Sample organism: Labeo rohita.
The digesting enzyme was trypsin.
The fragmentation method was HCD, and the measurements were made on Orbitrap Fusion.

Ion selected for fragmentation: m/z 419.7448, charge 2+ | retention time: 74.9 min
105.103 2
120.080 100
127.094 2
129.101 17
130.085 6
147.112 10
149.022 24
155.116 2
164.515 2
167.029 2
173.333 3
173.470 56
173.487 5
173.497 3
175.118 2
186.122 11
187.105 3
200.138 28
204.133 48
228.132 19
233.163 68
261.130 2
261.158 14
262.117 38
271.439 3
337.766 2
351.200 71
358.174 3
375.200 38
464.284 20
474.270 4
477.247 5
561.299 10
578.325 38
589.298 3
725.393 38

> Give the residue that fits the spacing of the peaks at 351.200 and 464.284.
The difference is 113.084, which corresponds to leucine or isoleucine (L/I), residue mass 113.084.

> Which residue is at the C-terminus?
K (lysine).

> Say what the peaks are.
immonium F = 120.080, y3 = 351.200, a2 = 233.163, y2 = 204.133, FN internal = 262.117, y5 = 578.325, b3 = 375.200, y6 = 725.393, NL-CO internal = 200.138, y4 = 464.284, NL internal = 228.132, y1-H2O = 129.101, b2 = 261.158, y2-H2O = 186.122, y1 = 147.112, y5-NH3 = 561.299, y1-NH3 = 130.085, b3-NH3 = 358.174, y2-NH3 = 187.105

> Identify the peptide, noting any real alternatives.
#1 LFNLFGK	firm, 99%

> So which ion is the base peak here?
mz=120.080; ion=immonium F; description=the immonium ion of phenylalanine